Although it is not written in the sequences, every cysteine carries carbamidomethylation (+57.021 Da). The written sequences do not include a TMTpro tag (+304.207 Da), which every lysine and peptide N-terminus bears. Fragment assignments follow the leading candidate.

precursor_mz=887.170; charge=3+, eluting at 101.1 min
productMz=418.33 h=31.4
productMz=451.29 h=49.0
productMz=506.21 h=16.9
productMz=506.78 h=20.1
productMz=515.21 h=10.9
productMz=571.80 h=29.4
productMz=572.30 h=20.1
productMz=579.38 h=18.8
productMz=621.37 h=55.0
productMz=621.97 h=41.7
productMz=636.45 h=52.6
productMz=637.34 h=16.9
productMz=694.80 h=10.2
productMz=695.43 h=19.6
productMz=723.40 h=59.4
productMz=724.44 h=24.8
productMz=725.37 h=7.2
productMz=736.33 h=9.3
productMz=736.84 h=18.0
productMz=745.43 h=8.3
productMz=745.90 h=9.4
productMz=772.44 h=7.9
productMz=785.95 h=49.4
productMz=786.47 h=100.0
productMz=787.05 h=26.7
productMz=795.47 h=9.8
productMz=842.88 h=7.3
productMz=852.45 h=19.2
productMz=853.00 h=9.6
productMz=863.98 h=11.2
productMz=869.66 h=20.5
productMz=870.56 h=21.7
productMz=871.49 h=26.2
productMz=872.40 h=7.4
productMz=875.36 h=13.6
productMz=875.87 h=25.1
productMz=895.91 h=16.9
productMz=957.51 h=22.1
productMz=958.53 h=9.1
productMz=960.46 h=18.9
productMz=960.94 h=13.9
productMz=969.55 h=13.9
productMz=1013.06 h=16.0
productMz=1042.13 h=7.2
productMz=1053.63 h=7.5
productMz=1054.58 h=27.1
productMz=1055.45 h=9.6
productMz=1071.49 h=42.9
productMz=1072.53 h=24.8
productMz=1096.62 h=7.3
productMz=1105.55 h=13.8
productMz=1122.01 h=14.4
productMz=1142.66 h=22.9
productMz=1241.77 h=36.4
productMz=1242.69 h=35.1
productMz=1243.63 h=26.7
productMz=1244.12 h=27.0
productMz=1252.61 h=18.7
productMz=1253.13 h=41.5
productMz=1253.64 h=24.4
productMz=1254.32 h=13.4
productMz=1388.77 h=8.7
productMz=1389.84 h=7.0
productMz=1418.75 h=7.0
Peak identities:
| m/z | ion |
|---|---|
| 451.29 | y_1 |
| 579.38 | y_2 |
| 723.40 | y_4 |
| 870.56 | y_5 |
| 957.51 | y_6 |
| 1071.49 | y_7 |
| 1418.75 | y_10 |
| 1122.01 | y_18++ |
| 418.33 | b_1 |
| 772.44 | b_4 |
| 871.49 | b_5 |
| 1142.66 | b_8 |
| 1241.77 | b_9 |
| 621.37 | b_9++ |
| 1388.77 | b_10 |
| 694.80 | b_10++ |
| 745.90 | b_11++ |
| 1105.55 | b_18++ |
| 1053.63 | y_7-H2O |
| 1054.58 | y_7-NH3 |
| 1253.64 | y_9-H2O |
| 785.95 | b_12-H2O++ |
| 842.88 | b_13-H2O++ |
| 515.21 | b_2 or b_7++ |
| 636.45 | y_3 or y_9++ |
| 852.45 | y_5-H2O or b_13++ |
| 724.44 | y_4 isotope |
| 872.40 | b_5 isotope |
| 958.53 | y_6 isotope |
| 1055.45 | y_7-NH3 isotope |
| 1072.53 | y_7 isotope |
| 1242.69 | b_9 isotope |
| 1389.84 | b_10 isotope |
Candidate: IPQEVTGLVFTVNSFSGQK
Conf.: 0.99
Modifications: only the fixed ones
Cleavages seen: 13 of 18
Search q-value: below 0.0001
Protein match: Tellurium resistance protein TerD (KY5_1814, A0A291Q5E9)
Residues: 325-343
Species: Streptomyces formicae
Observed mass: 2658.488 Da
Order taken from the database: P2-E4, T6-L8, S16-G17

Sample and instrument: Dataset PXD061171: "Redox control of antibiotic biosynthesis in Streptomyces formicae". The sample was taken from Streptomyces formicae. Experimental condition: material: whole-cell biomass; medium: SFM agar; time: 5 days growth. Digest: trypsin. Peptides were fragmented with CID and the spectra were recorded on Orbitrap Eclipse. Fragments were measured at unit resolution, so match them within 0.5 m/z.